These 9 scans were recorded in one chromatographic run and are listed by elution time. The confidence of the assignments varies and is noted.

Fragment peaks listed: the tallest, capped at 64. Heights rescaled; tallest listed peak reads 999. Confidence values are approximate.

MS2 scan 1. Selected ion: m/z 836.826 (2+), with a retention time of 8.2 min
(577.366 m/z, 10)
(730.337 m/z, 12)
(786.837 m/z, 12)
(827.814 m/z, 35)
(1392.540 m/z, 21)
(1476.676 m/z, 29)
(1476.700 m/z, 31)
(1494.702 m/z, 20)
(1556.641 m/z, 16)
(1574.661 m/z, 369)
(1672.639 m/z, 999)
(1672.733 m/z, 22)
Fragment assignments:
577.366 y5+
1392.540 y12+
827.814 p-H2O++
1672.639 p+
Possible sequences:
- S[+79.9663]LSDSES[+79.9663]DDSKSKK | long shot
- S[+79.9663]LS[+79.9663]DSESDDSKSKK | long shot
- S[+79.9663]LSDS[+79.9663]ESDDSKSKK | long shot

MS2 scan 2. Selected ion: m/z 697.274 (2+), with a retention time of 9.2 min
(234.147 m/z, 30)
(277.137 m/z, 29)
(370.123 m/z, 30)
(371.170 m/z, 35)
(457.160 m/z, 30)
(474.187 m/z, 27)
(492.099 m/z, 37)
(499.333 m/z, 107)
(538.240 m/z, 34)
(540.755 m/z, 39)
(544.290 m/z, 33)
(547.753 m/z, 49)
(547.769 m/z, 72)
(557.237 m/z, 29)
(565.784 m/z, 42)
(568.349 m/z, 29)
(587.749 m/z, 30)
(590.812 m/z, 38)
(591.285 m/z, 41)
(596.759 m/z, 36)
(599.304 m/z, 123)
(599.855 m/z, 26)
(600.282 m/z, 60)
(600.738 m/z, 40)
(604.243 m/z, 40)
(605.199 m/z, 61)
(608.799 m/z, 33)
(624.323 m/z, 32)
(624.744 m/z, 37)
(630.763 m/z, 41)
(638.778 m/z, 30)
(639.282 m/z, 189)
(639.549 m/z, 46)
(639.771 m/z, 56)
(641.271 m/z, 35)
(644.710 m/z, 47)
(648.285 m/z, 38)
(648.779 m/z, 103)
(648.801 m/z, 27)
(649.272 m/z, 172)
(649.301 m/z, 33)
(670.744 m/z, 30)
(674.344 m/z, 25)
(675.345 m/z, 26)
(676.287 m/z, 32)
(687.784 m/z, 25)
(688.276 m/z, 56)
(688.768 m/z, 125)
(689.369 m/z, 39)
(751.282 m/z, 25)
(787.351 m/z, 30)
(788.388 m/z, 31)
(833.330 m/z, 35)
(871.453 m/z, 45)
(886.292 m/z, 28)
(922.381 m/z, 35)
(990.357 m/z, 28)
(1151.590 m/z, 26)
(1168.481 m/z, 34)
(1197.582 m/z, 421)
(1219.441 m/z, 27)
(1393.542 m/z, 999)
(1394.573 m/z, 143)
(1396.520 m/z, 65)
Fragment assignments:
499.333 y4+
833.330 y6+
474.187 b4+
568.349 y5-H3PO4+
649.301 y5-NH3+
457.160 b4-NH3+
648.285 p-H3PO4++
688.276 p-H2O++
688.768 p-NH3++
1393.542 p+
Possible sequences:
- NTEESS[+79.9663]S[+79.9663]PVRK | likely
- NTEES[+79.9663]SS[+79.9663]PVRK | long shot

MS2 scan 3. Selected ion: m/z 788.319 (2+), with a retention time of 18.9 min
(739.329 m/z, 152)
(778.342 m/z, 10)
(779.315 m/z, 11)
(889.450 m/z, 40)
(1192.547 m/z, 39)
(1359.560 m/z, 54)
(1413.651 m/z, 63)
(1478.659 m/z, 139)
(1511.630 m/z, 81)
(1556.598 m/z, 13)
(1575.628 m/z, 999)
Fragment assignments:
889.450 y7+
1192.547 y10+
1359.560 y11+
739.329 p-H3PO4++
779.315 p-H2O++
1575.628 p+
Possible sequences:
- TDS[+79.9663]TSDGRPAWM[+15.9949]R | likely
- T[+79.9663]DSTSDGRPAWM[+15.9949]R | long shot
- TDSTS[+79.9663]DGRPAWM[+15.9949]R | long shot

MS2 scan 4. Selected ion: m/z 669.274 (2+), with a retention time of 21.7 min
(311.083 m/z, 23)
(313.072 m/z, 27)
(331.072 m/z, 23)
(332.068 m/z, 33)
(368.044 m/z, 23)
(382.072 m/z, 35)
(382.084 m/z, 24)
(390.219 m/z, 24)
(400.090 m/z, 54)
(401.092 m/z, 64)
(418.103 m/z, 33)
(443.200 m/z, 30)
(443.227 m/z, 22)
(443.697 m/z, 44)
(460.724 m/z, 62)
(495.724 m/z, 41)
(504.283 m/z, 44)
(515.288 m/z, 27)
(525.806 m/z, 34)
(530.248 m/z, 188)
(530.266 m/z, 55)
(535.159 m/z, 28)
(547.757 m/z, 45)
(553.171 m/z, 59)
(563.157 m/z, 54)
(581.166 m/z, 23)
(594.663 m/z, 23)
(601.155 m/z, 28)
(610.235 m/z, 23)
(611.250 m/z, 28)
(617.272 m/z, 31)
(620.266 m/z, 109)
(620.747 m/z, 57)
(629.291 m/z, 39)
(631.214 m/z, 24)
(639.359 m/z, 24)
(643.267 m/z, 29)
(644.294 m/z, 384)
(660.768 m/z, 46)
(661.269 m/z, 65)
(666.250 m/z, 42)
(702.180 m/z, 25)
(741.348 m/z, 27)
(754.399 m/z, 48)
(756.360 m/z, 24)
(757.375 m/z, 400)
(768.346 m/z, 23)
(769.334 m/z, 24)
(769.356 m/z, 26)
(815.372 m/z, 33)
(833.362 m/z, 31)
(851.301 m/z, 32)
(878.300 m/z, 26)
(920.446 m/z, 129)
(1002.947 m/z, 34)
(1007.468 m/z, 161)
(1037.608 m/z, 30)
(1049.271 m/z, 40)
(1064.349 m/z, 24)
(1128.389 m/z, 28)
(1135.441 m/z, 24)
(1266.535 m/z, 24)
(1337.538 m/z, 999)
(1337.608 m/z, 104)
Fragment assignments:
530.248 y4+
644.294 y5+
757.375 y6+
920.446 y7+
460.724 y7++
1007.468 y8+
547.757 y9++
331.072 b2+
418.103 b3+
581.166 b4+
495.724 y8-NH3++
400.090 b3-H2O+
563.157 b4-H2O+
878.300 b7-NH3+
553.171 a4+
660.768 p-NH3++
1337.538 p+
661.269 p-NH3++ iso1
Possible sequences:
- Y[+79.9663]SSYLNSHMR | near certain

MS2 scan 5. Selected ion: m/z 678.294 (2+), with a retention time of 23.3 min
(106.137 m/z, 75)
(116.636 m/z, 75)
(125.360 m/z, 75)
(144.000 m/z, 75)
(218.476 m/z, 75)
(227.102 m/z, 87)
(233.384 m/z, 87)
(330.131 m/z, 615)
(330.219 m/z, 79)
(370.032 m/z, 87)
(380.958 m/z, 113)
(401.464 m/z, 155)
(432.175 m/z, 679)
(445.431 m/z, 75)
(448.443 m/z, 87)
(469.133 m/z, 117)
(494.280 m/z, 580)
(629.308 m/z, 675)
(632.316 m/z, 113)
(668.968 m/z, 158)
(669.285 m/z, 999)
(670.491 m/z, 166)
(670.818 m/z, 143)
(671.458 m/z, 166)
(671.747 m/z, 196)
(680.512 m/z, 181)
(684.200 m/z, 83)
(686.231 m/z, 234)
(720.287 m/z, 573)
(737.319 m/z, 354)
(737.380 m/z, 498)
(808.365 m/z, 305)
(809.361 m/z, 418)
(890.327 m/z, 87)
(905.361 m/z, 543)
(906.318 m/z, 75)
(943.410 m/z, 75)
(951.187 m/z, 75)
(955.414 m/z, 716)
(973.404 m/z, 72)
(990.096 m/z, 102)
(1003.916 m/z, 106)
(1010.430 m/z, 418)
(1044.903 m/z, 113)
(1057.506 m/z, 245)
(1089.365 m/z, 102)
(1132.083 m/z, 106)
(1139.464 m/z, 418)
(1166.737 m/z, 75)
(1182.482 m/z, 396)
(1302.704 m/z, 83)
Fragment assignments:
737.319 y4+
808.365 y5+
955.414 y6+
330.131 b3+
720.287 y4-NH3+
629.308 p-H3PO4++
669.285 p-H2O++
Possible sequences:
- EAEAFAYY[+79.9663]RR | likely
- EAEAFAY[+79.9663]YRR | long shot

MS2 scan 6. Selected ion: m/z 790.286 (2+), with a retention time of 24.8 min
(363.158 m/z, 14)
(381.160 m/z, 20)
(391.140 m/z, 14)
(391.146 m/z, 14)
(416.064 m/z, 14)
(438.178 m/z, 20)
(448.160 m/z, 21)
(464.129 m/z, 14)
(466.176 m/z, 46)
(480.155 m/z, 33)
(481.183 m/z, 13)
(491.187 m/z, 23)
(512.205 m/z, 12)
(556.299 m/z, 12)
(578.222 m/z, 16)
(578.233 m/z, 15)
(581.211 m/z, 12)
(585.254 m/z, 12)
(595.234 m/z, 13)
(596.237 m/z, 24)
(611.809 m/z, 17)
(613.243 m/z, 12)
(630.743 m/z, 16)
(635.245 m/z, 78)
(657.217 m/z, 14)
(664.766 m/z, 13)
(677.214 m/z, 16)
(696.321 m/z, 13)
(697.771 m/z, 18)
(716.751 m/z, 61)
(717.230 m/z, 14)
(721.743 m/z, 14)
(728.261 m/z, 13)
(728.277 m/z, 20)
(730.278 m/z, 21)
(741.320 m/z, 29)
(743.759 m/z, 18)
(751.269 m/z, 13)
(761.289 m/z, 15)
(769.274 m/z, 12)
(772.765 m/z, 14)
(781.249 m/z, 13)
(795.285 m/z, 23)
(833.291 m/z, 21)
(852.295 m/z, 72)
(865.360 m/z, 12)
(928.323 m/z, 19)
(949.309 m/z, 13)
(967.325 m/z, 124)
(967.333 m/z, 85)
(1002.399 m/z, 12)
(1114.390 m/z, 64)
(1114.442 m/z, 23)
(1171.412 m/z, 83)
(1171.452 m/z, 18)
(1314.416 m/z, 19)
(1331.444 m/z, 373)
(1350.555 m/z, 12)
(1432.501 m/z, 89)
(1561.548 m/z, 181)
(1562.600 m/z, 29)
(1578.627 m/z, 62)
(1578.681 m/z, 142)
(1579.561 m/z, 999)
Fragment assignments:
491.187 y3+
578.222 y4+
635.245 y5+
795.285 y6+
852.295 y7+
967.325 y8+
1114.390 y9+
1171.412 y10+
1331.444 y11+
1432.501 y12+
716.751 y12++
466.176 b4+
613.243 b5+
728.277 b6+
949.309 y8-H2O+
1314.416 y11-NH3+
657.217 y11-H2O++
391.146 b3-H2O+
448.160 b4-H2O+
595.234 b5-H2O+
381.160 a3+
438.178 a4+
1579.561 p+
480.155 int(C[+57.0215]GFD)
Possible sequences:
- FTC[+57.0215]GFDGC[+57.0215]GSTY[+79.9663]K | near certain

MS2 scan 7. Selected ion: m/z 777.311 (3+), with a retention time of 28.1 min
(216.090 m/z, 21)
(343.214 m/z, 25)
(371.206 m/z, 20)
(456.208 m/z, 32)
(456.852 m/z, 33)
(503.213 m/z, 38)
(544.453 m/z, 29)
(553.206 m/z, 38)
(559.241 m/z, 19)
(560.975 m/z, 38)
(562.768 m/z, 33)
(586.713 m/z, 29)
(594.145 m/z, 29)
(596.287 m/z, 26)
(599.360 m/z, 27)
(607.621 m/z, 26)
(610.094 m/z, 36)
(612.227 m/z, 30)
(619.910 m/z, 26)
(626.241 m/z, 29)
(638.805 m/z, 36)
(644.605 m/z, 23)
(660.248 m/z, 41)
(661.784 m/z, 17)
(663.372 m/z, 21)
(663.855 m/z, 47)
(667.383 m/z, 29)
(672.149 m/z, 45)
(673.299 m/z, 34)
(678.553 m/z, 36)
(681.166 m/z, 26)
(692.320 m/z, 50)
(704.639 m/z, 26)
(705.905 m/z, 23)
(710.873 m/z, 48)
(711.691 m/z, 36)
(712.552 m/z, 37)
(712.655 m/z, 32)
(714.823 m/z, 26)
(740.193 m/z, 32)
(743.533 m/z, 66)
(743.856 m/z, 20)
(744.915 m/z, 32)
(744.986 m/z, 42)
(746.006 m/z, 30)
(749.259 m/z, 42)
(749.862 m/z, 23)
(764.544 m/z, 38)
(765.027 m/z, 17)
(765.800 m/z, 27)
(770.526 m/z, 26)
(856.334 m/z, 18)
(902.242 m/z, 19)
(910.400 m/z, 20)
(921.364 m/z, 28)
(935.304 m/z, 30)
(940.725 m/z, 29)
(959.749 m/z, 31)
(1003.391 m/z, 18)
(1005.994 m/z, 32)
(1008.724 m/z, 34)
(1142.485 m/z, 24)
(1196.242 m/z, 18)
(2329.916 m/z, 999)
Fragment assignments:
343.214 y3+
503.213 y9++
586.713 y10++
660.248 y11++
856.334 y14++
456.208 b4+
910.400 b7+
661.784 y12-H3PO4++
765.800 y13-H2O++
2329.916 p+
Possible sequences:
- TPEQYYQTFS[+79.9663]PSSSHS[+79.9663]PAR | toss-up
- TPEQYYQTFS[+79.9663]PSSS[+79.9663]HSPAR | long shot
- TPEQYYQTFS[+79.9663]PSS[+79.9663]SHSPAR | long shot
- TPEQYYQTFS[+79.9663]PS[+79.9663]SSHSPAR | long shot

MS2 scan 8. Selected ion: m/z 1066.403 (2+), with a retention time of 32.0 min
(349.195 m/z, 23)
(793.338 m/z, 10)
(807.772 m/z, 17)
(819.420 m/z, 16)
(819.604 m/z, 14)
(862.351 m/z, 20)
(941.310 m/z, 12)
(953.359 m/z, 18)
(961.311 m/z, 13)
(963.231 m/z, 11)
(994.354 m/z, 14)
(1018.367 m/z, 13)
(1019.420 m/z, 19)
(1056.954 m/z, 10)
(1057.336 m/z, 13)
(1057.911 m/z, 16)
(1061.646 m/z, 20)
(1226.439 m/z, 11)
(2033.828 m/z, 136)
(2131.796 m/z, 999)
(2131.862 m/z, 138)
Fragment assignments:
349.195 y3+
819.420 y7+
2131.796 p+
Possible sequences:
- NDREY[+79.9663]DS[+79.9663]GDTDEIIAMK | long shot
- NDREY[+79.9663]DSGDT[+79.9663]DEIIAMK | long shot
- NDREYDS[+79.9663]GDT[+79.9663]DEIIAMK | long shot

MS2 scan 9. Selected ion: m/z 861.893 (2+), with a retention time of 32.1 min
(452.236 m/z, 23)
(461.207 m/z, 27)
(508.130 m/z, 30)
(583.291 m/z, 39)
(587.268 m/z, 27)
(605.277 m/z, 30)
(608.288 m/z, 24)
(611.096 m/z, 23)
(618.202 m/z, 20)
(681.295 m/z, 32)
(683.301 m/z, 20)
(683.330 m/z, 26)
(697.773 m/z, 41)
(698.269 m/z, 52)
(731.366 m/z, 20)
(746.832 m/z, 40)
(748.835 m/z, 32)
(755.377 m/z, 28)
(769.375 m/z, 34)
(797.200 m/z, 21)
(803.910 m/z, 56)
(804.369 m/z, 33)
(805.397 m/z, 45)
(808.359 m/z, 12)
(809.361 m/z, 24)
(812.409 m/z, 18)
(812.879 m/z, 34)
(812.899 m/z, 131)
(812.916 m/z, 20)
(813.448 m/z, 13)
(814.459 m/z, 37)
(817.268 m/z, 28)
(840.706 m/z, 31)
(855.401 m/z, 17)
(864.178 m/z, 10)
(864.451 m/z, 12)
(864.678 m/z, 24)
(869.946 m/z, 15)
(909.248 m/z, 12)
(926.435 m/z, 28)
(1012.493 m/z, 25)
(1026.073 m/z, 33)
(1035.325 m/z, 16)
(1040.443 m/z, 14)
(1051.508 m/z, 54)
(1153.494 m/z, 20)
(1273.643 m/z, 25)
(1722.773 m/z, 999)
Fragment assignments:
683.330 y7+
1051.508 y10+
804.369 y14++
1040.443 b8+
755.377 y14-H3PO4++
812.899 p-H3PO4++
1722.773 p+
Possible sequences:
- DIYLS[+79.9663]PDRTGSSFGK | toss-up
- DIY[+79.9663]LSPDRTGSSFGK | long shot

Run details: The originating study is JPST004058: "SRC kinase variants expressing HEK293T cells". Organism of origin: Homo sapiens. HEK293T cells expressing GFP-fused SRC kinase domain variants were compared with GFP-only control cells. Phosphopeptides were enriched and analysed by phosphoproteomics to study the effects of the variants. Recorded for this sample: strain: HEK293T; material: cell lysate; extract: TiO2 phosphopeptide enrichment. Proteolytic enzyme: trypsin.